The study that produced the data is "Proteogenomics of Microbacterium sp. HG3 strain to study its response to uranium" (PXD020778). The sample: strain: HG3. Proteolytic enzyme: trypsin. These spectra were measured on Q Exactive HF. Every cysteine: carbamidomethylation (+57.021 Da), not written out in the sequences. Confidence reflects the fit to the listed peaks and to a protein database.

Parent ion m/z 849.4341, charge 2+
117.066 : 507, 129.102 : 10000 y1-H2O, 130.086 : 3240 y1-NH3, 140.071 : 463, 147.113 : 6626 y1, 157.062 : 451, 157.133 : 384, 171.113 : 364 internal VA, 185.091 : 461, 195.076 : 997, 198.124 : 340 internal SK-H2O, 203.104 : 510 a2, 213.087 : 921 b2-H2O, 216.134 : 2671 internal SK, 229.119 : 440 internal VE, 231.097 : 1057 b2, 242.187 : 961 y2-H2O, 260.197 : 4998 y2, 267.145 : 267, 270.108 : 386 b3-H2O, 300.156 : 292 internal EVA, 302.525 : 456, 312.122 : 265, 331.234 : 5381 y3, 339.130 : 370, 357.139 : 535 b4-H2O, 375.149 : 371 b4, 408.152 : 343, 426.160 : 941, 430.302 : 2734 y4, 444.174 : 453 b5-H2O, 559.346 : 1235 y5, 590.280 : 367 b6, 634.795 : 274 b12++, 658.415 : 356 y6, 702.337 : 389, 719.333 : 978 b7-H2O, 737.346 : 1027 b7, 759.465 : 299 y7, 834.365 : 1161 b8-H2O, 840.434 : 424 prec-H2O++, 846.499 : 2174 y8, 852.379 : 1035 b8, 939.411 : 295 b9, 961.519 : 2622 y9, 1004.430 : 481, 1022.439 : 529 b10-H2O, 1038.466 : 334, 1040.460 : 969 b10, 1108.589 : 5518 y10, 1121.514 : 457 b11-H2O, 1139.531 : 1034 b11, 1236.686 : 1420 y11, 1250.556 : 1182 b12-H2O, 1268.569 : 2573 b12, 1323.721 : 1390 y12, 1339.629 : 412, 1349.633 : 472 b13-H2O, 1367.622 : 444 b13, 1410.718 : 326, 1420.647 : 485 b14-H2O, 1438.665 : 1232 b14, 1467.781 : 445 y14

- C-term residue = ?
  Lysine [K].

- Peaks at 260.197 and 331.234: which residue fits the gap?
  Taking the difference yields 71.037, in agreement with alanine (A), residue mass 71.037.

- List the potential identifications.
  {"ETGSSKFDSTVEVALK": "99%"}

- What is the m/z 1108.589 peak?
  Ion: y10. m/z: 1108.589. Corresponds to the last 10 residues (FDSTVEVALK), charge 1+.

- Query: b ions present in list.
  b2, b4, b6, b7, b8, b9, b10, b11, b12, b13 and b14.

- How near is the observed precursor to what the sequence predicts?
  The computed m/z is 849.4332; the error is therefore +1.0 ppm.